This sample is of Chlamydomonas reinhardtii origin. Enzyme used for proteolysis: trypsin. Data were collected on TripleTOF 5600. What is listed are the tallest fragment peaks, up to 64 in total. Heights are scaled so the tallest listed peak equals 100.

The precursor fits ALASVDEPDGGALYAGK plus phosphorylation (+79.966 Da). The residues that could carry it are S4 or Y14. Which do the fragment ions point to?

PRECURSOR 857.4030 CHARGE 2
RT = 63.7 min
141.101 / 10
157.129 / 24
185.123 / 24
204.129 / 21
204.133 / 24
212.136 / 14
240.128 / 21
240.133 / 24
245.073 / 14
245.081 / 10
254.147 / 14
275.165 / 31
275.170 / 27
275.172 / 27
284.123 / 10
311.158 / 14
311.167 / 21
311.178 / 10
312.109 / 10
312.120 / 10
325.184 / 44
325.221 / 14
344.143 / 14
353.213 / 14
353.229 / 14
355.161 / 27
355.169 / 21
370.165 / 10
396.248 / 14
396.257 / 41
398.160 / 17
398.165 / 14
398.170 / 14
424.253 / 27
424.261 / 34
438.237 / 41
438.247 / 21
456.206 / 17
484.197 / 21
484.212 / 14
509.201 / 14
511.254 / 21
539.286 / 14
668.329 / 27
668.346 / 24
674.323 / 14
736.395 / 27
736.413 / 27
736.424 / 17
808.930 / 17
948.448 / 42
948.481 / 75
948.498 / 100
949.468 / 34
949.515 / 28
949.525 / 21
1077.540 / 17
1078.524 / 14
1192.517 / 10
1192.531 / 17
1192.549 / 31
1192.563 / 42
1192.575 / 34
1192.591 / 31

S4, not Y14, is consistent with y4 at 438.237, y10 at 948.481 and y12 at 1192.549. The modification resides on S4; written in full, ALAS[+79.9663]VDEPDGGALYAGK.

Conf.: almost certain
Peaks accounted for: 948.481 -> y10; 325.184 -> b4-H3PO4; 438.237 -> y4; 1192.549 -> y12; 275.172 -> y3; 424.253 -> b5-H3PO4; 668.329 -> b7-H3PO4; 736.395 -> y8; 204.133 -> y2; 511.254 -> int(PDGGAL); 1077.540 -> y11; 398.170 -> int(PDGGA); 539.286 -> b6-H3PO4